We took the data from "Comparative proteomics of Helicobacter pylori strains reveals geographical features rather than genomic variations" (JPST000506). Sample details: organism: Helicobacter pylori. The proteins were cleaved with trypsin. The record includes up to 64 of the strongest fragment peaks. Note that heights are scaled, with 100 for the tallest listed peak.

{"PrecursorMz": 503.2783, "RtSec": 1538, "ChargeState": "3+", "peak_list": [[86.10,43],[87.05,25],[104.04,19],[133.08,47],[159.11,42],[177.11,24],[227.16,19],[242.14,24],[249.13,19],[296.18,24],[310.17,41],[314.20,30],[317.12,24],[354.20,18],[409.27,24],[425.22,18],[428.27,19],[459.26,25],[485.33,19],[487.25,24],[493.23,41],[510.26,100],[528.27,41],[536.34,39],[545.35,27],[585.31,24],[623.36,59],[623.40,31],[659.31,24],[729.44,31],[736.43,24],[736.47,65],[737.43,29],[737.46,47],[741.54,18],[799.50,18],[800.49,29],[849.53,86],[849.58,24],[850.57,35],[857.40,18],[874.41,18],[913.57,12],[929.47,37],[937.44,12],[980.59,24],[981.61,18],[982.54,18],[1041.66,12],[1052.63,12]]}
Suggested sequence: SVGVNAMILSLLYK [high]
PTMs: none; Molecular formula: C69H118N16O19S; Mass error: -23.1 ppm; Intensity explained: 32%; Cleavages seen: 5 of 13; Protein: DNA translocase FtsK (ftsK, O25722); Protein positions: 556-569; Residues whose order the peaks leave open: S1-A6, L11-K14
Fragment annotation:
159.11  a2
510.26  b6-18
528.27  b6
536.34  y4
623.36  y5
659.31  b7
736.47  y6
849.53  y7
980.59  y8